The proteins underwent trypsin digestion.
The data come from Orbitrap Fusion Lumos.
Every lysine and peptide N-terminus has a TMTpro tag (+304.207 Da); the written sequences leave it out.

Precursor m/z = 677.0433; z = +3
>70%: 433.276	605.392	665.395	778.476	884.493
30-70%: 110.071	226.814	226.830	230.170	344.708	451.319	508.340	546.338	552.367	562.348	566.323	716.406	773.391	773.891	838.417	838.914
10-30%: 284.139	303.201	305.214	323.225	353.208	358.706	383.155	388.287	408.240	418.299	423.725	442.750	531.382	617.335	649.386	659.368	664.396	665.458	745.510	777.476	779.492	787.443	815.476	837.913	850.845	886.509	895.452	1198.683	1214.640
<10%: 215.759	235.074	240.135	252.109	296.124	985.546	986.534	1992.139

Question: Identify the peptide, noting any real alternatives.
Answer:
1) QPWVASATPAVSQNLR, probability 99%

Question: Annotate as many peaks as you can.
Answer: y5 617.335, y6++ +V 358.706, y7 +A 787.443, y8 +P 884.493, y8++ 442.750, y9 +T 985.546, y12 +ASA 1214.640, b1 +Q 433.276, b3 +PW 716.406, b4 +V 815.476, b5 +A 886.509, tag ion 305.214

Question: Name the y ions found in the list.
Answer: y5, y6, y7, y8, y9 and y12.

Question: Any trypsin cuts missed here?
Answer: Missed sites: 0.

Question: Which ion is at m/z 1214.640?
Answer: Ion y12 is the peak at m/z 1214.640: the last 12 residues (ASATPAVSQNLR), charge 1+.

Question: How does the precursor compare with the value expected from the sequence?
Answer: The calculated m/z comes out at 677.0432, for an error of +0.2 ppm.